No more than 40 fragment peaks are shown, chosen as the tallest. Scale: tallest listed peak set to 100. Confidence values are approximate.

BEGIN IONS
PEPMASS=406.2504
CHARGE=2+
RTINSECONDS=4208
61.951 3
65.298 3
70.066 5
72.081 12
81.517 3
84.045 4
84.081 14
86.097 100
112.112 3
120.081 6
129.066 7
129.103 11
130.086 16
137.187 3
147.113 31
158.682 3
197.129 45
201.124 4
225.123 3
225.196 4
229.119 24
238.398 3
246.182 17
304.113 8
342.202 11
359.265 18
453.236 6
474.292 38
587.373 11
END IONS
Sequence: (pyro)-QILDLVK (0.99)
PTMs: cyclisation to pyroglutamate on the N-terminus; Calculated mass: 810.4851 Da; Residues whose order the peaks leave open: Q1-I2
Peaks accounted for:
147.11  y1 +K
246.18  y2 +V
359.27  y3 +L
474.29  y4 +D
587.37  y5 +L
225.12  b2 +(pyro)-QI
453.24  b4 +LD
129.10  y1-H2O
130.09  y1-NH3
84.05  a1
197.13  a2
201.12  internal LD-CO
229.12  internal LD
342.20  internal ILD
72.08  imm(V)
84.08  imm(K-NH3)
86.10  imm(L/I)

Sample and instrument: The biological source of the sample is Maribacter sp. MAR_2009_72. The study asks how particle-associated Maribacter strains degrade laminarin without a canonical polysaccharide utilization locus. Maribacter sp. MAR_2009_72 was grown on limiting casamino acids alone or with added laminarin, glucose or galactose, in triplicate cultures, and whole-cell proteomes were compared. Sample conditions: strain: MAR_2009_72 (DSM 29384); material: cells; medium: HaHa_100V with 0.3 g/L casamino acids; treatment: galactose; dose: 2 g/L; time: harvest at OD600 0.25. The peptides come from proteins digested with trypsin. The instrument was Q Exactive HF, and the fragmentation method was HCD.